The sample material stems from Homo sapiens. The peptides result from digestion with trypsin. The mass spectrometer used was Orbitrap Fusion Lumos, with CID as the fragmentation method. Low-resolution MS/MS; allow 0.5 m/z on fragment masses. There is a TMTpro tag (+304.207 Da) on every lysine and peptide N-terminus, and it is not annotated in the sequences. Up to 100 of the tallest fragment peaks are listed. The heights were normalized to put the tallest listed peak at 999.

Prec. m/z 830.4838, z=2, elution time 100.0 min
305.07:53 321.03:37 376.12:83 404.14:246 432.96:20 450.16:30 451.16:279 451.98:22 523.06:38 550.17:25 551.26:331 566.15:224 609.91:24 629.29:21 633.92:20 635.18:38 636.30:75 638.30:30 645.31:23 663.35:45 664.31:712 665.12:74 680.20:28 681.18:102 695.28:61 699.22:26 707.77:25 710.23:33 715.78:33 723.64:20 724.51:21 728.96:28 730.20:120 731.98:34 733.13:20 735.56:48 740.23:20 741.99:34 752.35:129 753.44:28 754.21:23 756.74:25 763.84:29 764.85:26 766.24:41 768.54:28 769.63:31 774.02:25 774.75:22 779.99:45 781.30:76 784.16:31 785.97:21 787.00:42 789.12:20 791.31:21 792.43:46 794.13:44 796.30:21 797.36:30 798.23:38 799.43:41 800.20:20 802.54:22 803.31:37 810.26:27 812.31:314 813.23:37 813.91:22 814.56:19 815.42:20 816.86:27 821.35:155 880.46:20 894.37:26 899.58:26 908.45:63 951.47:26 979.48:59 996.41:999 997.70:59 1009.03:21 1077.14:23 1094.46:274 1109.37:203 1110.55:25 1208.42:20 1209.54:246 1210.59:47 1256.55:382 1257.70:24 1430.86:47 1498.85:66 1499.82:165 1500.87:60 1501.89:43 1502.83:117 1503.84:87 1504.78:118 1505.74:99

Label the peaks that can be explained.
996.41 -> y6, 664.31 -> b3, 1256.55 -> y8, 551.26 -> b2, 451.16 -> y1, 1094.46 -> b7, 404.14 -> b1, 1209.54 -> b8, 566.15 -> y2, 1109.37 -> y7, 821.35 -> parent-H2O^2, 752.35 -> y4, 681.18 -> y3, 376.12 -> a1, 636.30 -> a3, 665.12 -> b3 M+1, 908.45 -> b5, 979.48 -> b6, 1210.59 -> b8 M+1, 450.16 -> y5^2, 753.44 -> y4 M+1, 951.47 -> a6, 1110.55 -> y7 M+1, 1257.70 -> y8 M+1, 451.98 -> y1 M+1, 880.46 -> a5

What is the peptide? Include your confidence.
VFLPFADDK
Match confidence: near certain, 99%

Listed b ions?
b1, b2, b3, b5, b6, b7 and b8.

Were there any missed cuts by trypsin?
No missed cleavages.

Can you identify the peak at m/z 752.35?
m/z 752.35 is y4: the last 4 residues (ADDK), charge 1+.

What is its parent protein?
X-ray repair cross-complementing protein 6 (XRCC6, P12956), residues 435 to 443.